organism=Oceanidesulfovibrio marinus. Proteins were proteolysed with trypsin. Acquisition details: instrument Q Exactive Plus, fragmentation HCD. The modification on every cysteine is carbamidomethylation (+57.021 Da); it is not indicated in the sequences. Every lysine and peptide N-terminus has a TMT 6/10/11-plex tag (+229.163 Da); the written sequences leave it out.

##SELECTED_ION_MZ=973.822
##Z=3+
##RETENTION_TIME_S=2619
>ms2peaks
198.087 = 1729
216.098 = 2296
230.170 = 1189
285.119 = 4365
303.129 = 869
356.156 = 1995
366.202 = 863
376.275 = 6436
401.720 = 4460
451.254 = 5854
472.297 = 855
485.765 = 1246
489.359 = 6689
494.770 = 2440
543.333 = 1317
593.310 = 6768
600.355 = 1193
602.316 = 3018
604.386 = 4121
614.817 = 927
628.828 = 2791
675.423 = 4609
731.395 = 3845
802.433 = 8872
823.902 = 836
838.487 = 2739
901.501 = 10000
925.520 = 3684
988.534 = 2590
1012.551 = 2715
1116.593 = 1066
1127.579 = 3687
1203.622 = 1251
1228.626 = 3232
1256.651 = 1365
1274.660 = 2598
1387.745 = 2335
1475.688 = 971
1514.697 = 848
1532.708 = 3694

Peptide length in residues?
The peptide has 24 residues.

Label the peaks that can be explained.
internal-SQ-18 198.087 | internal-SQ 216.098 | whole tag 230.170 | internal-SQS-18 285.119 | internal-SQS 303.129 | y1 376.275 | b2 472.297 | y2 489.359 | b3 543.333 | b4 600.355 | y3 604.386 | y9(2+) 614.817 | y4 675.423 | b5 731.395 | b6 802.433 | y5 838.487 | b7 901.501 | y6 925.520 | b8 988.534 | y7 1012.551 | b9 1116.593 | y8 1127.579 | b10 1203.622 | y9 1228.626 | b11-18 1256.651 | b11 1274.660 | b12 1387.745 | y11 1475.688 | y12-18 1514.697 | y12 1532.708

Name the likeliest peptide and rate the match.
ELAGMAVSQSAIGSCTN(deam)SSYADLK
Posterior probability: 0.99

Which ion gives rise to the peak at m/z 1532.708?
The peak at m/z 1532.708 is the ion y12, which here means the last 12 residues (GSCTNSSYADLK), charge 1+.

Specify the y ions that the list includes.
y1, y2, y3, y4, y5, y6, y7, y8, y9, y11 and y12.

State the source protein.
Aconitate hydratase A (E8L03_09675, A0ABX6NHU3), residues 285 to 308 (other genes whose proteins hold it: 1).